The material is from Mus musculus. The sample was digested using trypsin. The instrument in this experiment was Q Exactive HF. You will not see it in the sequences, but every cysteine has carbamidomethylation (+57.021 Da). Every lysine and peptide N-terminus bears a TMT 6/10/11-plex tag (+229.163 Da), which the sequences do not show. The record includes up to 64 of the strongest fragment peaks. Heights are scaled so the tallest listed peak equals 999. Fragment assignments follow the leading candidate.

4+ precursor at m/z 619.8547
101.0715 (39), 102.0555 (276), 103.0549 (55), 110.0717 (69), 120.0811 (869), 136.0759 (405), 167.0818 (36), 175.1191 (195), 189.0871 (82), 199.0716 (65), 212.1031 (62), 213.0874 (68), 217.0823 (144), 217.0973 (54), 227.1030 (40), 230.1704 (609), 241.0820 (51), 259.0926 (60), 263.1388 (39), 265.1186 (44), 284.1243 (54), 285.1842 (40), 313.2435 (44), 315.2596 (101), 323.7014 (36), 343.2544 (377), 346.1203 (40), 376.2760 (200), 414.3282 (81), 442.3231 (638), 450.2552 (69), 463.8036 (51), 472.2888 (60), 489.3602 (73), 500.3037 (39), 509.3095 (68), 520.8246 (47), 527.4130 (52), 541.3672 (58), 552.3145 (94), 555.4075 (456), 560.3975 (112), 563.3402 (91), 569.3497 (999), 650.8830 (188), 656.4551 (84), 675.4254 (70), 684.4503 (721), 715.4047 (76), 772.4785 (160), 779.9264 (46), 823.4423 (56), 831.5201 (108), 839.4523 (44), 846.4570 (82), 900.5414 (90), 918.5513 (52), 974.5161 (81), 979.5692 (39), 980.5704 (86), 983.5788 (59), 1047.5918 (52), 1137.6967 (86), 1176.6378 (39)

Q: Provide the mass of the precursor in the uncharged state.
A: Mass (neutral) 2475.390 Da, computed as (m/z − 1.00728) × 4.

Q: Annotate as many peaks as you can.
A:
m/z 175.1191: y1 +R
m/z 472.2888: y4 +PTV
m/z 463.8036: y6++ +KP
m/z 520.8246: y7++ +N
m/z 1137.6967: y8 +P
m/z 650.8830: y9++ +Y
m/z 715.4047: y10++ +E
m/z 779.9264: y11++ +E
m/z 823.4423: y12++ +S
m/z 343.2544: b1 +L
m/z 442.3231: b2 +V
m/z 555.4075: b3 +I
m/z 684.4503: b4 +E
m/z 831.5201: b5 +F
m/z 918.5513: b6 +S
m/z 1047.5918: b7 +E
m/z 1176.6378: b8 +E
m/z 552.3145: y5-NH3
m/z 900.5414: b6-H2O
m/z 315.2596: a1
m/z 414.3282: a2
m/z 527.4130: a3
m/z 656.4551: a4
m/z 189.0871: int SE-CO
m/z 199.0716: int SE-H2O
m/z 212.1031: int PN
m/z 217.0823: int SE
m/z 241.0820: int EE-H2O
m/z 259.0926: int EE
m/z 102.0555: imm. E
m/z 120.0811: imm. F
m/z 136.0759: imm. Y
m/z 230.1704: tag ion

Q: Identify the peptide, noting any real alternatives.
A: {"LVIEFSEEYPNKPPTVR": "99%"}